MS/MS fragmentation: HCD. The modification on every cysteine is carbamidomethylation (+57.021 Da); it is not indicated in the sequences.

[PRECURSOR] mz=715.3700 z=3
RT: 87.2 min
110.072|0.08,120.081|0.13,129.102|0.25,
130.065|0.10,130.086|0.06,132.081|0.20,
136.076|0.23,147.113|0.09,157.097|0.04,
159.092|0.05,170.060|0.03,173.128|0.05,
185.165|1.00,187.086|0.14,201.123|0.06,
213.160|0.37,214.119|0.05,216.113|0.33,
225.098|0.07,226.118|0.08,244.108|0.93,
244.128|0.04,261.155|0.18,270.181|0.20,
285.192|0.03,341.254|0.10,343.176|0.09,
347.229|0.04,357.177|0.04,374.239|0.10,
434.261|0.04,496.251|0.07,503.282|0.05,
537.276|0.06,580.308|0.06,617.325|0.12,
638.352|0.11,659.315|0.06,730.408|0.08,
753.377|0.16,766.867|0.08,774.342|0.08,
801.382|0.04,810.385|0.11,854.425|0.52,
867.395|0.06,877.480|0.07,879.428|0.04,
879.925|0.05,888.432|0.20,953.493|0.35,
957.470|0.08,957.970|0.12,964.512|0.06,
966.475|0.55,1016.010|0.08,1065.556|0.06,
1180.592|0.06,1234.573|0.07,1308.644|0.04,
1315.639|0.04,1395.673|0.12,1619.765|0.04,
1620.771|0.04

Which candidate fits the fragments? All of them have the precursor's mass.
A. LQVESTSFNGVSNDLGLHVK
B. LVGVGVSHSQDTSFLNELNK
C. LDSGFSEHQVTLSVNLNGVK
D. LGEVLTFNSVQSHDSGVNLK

B (LVGVGVSHSQDTSFLNELNK). b and y ions with a match: 2 for A, 20 for B, 2 for C and 3 for D.

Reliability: very strong
Annotated peaks:
y1+: 147.113
y2+: 261.155
y3+: 374.239
y4+: 503.282
y5+: 617.325
y6+: 730.408
y7+: 877.480
y9+: 1065.556
y11+: 1308.644
y12+: 1395.673
y13++: 766.867
y14+: 1619.765
y14++: 810.385
y16++: 888.432
y18++: 966.475
y19++: 1016.010
b2+: 213.160
b3+: 270.181
b10+: 964.512
b12+: 1180.592
y1-H2O+: 129.102
y1-NH3+: 130.086
y2-NH3+: 244.128
y14-H2O++: 801.382
y16-H2O++: 879.428
y16-NH3++: 879.925
y18-H2O++: 957.470
y18-NH3++: 957.970
a2+: 185.165
internal VG: 157.097
internal GVG: 214.119
internal SH: 225.098
internal LNE: 357.177
imm H: 110.072
imm F: 120.081
y14+ M+1: 1620.771